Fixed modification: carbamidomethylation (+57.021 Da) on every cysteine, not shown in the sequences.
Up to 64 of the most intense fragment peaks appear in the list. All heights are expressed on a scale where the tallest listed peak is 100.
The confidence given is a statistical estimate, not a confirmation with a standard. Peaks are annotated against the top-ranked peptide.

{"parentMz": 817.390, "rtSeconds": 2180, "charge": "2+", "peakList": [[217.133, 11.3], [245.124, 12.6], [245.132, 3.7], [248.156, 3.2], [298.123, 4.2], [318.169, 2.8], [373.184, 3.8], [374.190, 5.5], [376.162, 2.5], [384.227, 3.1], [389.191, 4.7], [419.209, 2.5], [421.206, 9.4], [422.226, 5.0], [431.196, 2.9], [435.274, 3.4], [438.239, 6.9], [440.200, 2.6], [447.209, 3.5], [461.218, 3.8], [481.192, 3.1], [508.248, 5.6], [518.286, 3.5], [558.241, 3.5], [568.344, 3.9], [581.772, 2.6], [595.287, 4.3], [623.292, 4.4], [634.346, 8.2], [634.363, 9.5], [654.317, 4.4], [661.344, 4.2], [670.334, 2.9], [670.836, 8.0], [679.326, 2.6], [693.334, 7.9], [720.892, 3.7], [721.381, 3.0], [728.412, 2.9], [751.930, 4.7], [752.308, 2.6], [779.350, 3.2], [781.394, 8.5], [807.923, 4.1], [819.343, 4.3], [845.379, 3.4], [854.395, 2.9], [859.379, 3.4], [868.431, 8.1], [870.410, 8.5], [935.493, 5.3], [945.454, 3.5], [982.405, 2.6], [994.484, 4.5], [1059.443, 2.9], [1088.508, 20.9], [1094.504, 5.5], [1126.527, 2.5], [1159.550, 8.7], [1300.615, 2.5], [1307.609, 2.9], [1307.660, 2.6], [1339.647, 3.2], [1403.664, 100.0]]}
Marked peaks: 217.133 -> internal-PF-CO; 245.132 -> internal-PF; 421.206 -> y3-NH3; 431.196 -> internal-SM[Oxidation]PV; 438.239 -> y3; 634.363 -> y5; 693.334 -> y12-H2O^2; 781.394 -> y6; 868.431 -> y7; 982.405 -> b9-H2O; 1088.508 -> y9; 1159.550 -> y10; 1403.664 -> y12
ID: MVPFAGYSM[Oxidation]PVQYK, 0.99
Mods: oxidation on M9
Calculated mass: 1632.7680 Da
Protein: aminomethyltransferase (gcvT, A0A0H3CD57)
Location: 27-40
Taxon: Caulobacter vibrioides
Stretches of unproven order: M1-V2, P3-F4, G6-Y7, P10-V11, Q12-K14

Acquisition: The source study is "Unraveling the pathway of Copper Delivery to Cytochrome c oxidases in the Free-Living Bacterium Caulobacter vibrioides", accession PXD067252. The specimen is from Caulobacter vibrioides NA1000. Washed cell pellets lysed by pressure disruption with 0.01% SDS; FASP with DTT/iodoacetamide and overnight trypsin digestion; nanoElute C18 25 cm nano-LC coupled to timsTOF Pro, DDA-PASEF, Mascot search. Conditions of this sample: strain: NA1000; material: whole cells. enzyme=trypsin. Instrument = timsTOF Pro.